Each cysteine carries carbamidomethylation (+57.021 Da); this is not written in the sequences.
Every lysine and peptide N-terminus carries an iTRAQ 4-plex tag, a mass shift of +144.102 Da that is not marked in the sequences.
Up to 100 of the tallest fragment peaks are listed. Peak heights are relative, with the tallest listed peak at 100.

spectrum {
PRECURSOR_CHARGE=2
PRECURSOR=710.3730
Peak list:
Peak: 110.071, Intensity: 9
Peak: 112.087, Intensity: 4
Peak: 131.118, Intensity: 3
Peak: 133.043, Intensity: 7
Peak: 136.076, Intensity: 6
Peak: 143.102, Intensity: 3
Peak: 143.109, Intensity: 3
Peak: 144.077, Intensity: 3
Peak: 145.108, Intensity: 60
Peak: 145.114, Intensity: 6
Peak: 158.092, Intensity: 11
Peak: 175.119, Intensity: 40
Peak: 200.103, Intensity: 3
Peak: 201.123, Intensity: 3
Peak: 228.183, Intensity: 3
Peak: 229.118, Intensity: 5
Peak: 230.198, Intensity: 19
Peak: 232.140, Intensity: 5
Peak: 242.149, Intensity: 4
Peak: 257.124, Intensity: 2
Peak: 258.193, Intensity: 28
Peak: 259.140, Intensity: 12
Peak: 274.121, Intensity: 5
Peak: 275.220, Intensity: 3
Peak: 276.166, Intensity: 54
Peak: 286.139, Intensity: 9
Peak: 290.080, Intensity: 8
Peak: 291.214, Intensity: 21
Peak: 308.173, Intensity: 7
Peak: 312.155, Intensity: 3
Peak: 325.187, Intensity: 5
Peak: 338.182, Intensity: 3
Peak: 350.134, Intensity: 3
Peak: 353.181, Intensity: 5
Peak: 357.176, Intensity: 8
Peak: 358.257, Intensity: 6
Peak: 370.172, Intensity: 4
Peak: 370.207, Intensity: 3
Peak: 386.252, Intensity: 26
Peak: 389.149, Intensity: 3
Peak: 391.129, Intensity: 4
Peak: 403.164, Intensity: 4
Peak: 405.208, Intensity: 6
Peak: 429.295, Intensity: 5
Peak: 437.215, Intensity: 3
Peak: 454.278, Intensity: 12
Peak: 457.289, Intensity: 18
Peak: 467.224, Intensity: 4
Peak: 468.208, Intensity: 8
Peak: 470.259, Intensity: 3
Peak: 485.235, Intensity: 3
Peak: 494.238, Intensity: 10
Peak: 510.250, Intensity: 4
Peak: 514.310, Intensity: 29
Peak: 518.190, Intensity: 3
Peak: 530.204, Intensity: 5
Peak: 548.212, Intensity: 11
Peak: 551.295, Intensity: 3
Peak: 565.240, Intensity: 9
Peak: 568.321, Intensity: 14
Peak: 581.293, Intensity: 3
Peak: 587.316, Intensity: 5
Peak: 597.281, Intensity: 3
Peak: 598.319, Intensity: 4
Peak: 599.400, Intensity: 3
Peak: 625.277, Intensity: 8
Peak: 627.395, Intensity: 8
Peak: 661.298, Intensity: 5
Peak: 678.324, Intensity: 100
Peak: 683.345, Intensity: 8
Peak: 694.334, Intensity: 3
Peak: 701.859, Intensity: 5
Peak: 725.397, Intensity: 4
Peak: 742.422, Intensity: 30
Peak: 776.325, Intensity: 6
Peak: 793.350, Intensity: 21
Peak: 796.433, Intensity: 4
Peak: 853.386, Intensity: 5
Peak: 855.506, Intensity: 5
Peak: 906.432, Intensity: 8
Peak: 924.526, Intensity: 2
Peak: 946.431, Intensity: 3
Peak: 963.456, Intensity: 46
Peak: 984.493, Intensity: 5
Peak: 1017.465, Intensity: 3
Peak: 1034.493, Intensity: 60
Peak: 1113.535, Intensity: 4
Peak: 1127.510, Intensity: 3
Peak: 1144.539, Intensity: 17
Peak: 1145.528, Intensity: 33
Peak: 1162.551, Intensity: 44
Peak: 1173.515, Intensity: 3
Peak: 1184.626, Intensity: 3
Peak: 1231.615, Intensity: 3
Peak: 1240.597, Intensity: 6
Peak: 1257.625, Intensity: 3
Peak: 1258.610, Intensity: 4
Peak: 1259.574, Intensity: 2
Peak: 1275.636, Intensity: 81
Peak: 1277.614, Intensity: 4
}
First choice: LQAGIDLCETR
How sure: high, 99%
Theoretical neutral mass: 1418.7309 Da
Precursor error: +0.4 ppm
Intensity explained: 71%
Cleavages seen: 10 of 10
Source protein: Isoaspartyl peptidase/L-asparaginase (Asrgl1, Q8C0M9)
Residues: 310-320
Species: Mus musculus
Stretches of unproven order: none
Annotation:
175.119 → y1
276.166 → y2
405.208 → y3
565.240 → y4
678.324 → y5
793.350 → y6
906.432 → y7
963.456 → y8
1034.493 → y9
1162.551 → y10
258.193 → b1
386.252 → b2
457.289 → b3
514.310 → b4
627.395 → b5
742.422 → b6
855.506 → b7
158.092 → y1-NH3
259.140 → y2-NH3
548.212 → y4-NH3
661.298 → y5-NH3
776.325 → y6-NH3
946.431 → y8-NH3
1017.465 → y9-NH3
1144.539 → y10-H2O
1145.528 → y10-NH3
725.397 → b6-NH3
230.198 → a1
358.257 → a2
429.295 → a3
599.400 → a5
701.859 → precursor-NH3++
200.103 → internal QA
201.123 → internal ID-CO
229.118 → internal ID
242.149 → internal AGI
257.124 → internal QAG
274.121 → internal LC
286.139 → internal GID
290.080 → internal CE
357.176 → internal AGID
370.207 → internal QAGI
389.149 → internal DLC
391.129 → internal CET
403.164 → internal LCE
518.190 → internal DLCE
112.087 → immonium R-NH3
133.043 → immonium C(cam)
145.108 → tag ion

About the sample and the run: organism=Mus musculus. Recorded for this sample: material: sperm; itraq mix: Cmtm4 knockout and wild type. Proteins were subjected to digestion with trypsin. MS used: Q Exactive.